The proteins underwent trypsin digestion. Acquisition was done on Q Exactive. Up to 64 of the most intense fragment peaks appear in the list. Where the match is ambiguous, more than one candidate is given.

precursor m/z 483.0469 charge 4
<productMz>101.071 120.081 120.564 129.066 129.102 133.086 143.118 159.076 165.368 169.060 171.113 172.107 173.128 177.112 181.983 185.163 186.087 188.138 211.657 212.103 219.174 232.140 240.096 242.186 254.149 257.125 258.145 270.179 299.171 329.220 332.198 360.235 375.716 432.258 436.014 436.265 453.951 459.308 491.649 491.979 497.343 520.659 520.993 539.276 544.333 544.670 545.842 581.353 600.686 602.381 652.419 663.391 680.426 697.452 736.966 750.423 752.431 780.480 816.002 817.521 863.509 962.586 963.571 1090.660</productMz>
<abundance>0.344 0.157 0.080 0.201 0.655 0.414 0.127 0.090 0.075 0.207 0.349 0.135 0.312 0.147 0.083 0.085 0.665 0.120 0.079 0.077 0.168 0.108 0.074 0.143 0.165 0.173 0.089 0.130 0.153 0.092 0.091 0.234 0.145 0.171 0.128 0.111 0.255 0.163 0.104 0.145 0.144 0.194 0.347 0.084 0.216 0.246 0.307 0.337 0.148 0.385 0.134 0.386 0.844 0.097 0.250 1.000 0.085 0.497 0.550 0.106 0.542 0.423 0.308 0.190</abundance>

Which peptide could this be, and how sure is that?
LGQASLGVIKVISGFVKGR (confidence 0.99)

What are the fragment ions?
Q immonium	101.071
F immonium	120.081
a2	143.118
internal-AS	159.076
b2	171.113
y3-NH3 2+	172.107
internal-GQ	186.087
y2	232.140
internal-IK	242.186
internal-GQA	257.125
internal-SLG	258.145
internal-LGV	270.179
b3	299.171
y6 2+	332.198
y3	360.235
y7 2+	375.716
y8 2+	432.258
y13 3+	453.951
y4	459.308
y14 3+	491.649
y14 3+ iso1	491.979
y15 3+	520.659
y15 3+ iso1	520.993
y16 3+	544.333
y16 3+ iso1	544.670
y10 2+	545.842
y11 2+	602.381
y6	663.391
y13 2+	680.426
y14 2+	736.966
y7	750.423
y15 2+	780.480
y16 2+	816.002
y8	863.509
y9	962.586
y10	1090.660